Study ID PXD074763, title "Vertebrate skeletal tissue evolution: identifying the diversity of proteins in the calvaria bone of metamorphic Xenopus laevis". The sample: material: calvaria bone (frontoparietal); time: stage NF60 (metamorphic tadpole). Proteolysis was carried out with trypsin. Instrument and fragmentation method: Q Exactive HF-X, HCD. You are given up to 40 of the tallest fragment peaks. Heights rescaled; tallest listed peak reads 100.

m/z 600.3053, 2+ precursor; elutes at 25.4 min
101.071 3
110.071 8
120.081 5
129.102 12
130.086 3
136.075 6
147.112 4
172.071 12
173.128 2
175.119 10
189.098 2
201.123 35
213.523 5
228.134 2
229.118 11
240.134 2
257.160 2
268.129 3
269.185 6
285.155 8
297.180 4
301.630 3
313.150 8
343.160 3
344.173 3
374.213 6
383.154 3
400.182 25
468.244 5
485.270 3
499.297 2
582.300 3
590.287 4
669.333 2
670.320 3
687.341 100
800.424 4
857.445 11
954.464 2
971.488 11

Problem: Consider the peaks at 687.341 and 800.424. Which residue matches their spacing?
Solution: Gap: 113.083 | Match: leucine or isoleucine (L/I) | Residue mass: 113.084

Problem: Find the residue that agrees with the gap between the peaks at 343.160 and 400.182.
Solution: The step is 57.022; glycine (G) has residue mass 57.021 and matches it.

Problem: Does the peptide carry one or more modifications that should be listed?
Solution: No modifications to list.

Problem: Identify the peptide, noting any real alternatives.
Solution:
1) DINGLPSEAQR: very high

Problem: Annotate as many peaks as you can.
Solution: 101.071 [imm(Q)], 172.071 [int(NG)], 175.119 [y1], 201.123 [a2], 228.134 [int(IN)], 229.118 [b2], 285.155 [int(ING)], 343.160 [b3], 344.173 [y6²⁺], 374.213 [y3], 383.154 [b4-NH3], 400.182 [b4], 590.287 [y5], 669.333 [y6-H2O], 670.320 [y6-NH3], 687.341 [y6], 800.424 [y7], 857.445 [y8], 954.464 [y9-NH3], 971.488 [y9]

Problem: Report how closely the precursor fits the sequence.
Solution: m/z calculated: 600.3044. Resulting error: +1.5 ppm.